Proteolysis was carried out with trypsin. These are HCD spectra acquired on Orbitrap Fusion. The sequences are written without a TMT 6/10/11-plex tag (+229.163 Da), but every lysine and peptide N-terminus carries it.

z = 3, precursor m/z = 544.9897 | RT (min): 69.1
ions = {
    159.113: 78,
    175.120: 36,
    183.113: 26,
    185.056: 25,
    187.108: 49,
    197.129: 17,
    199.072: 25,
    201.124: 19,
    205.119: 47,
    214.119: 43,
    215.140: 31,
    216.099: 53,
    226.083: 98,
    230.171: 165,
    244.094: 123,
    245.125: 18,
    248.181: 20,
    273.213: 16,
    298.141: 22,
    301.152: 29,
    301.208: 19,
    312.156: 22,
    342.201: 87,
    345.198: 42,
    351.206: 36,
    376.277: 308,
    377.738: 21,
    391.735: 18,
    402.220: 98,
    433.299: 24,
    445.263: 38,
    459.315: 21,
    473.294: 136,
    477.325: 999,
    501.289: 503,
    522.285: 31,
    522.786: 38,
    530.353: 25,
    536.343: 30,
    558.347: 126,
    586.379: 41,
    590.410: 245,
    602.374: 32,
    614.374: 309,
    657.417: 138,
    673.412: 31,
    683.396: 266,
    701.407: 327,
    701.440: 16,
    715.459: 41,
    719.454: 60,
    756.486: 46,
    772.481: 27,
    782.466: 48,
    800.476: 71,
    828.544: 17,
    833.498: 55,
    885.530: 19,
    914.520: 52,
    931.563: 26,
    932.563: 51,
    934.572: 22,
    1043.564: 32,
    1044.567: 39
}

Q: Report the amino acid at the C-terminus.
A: Lysine, i.e. K.

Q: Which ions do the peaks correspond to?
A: 159.11 = int(SV-CO), 183.11 = int(IS-H2O), 187.11 = int(SV), 197.13 = int(IT-H2O), 201.12 = int(IS), 214.12 = int(VN), 215.14 = int(IT), 216.10 = int(NE-CO), 226.08 = int(NE-H2O), 230.17 = cleaved tag, 244.09 = int(NE), 301.15 = int(SVN), 345.20 = b1, 376.28 = y1, 402.22 = b2, 459.32 = y2-H2O, 473.29 = a3, 477.33 = y2, 501.29 = b3, 586.38 = a4, 590.41 = y3, 614.37 = b4, 673.41 = a5, 683.40 = b5-H2O, 701.41 = b5, 701.44 = y4-H2O, 719.45 = y4, 772.48 = a6, 782.47 = b6-H2O, 800.48 = b6, 833.50 = y5, 914.52 = b7, 932.56 = y6, 1043.56 = b8, 1044.57 = b8 M+1

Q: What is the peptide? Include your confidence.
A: DGVISVNEITK
Estimated confidence: 0.99